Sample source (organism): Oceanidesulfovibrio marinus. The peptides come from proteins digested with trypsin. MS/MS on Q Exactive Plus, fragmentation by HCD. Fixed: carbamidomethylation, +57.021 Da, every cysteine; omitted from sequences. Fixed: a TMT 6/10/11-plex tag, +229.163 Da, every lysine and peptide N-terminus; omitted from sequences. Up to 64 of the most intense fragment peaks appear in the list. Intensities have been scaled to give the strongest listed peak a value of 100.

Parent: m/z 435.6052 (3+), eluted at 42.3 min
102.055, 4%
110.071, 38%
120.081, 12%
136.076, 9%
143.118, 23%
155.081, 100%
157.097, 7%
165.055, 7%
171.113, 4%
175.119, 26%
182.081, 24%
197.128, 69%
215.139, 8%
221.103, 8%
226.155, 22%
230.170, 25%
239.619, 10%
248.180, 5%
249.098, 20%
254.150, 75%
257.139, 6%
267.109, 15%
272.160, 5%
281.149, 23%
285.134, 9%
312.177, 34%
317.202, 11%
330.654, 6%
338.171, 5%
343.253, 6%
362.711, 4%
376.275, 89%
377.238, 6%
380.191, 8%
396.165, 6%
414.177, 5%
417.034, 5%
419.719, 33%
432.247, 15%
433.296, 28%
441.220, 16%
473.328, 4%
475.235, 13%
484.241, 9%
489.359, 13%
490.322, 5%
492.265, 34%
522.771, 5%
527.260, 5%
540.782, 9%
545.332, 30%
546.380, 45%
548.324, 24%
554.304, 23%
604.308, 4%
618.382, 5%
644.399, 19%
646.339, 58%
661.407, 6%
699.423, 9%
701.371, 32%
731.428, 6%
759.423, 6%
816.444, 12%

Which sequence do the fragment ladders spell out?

Precursor record: m/z 435.6052 | charge 3+ | neutral mass 1303.794 Da.

For the y series, read from the C-terminus and start from water plus a proton (19.018):
y1 376.275: +357.257 = K(+229.16)
y2 489.359: +113.084 = L/I
y3 546.380: +57.021 = G
From: last y ion; to: whole peptide (MH+); difference: 758.42 = an unresolved gap

Reading from the N-terminal end, the b series starts at a proton (1.007):
b1 377.238: +376.231 = F with the terminal +229.16
b2 492.265: +115.027 = D
b4 646.339: +154.074 = a gap consistent with G + P
b5 759.423: +113.084 = L/I
b6 816.444: +57.021 = G
MH+ less water exceeds the last b ion by 470.35, corresponding to a gap consistent with K(+229.16) + L/I

Result: FD[154.074]LGLK, incomplete where a mass is shown. L = Leu or Ile.

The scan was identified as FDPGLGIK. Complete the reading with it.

154.074 Da is PG, whose residues add up to 154.074.
The whole peptide comes to 1303.791 Da, against 1303.794 measured.

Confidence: very strong
Explained peaks:
y1: 376.275
y2: 489.359
y3: 546.380
b1: 377.238
b2: 492.265
b4: 646.339
b5: 759.423
b6: 816.444
a5: 731.428
Imm-F: 120.081
intact tag: 230.170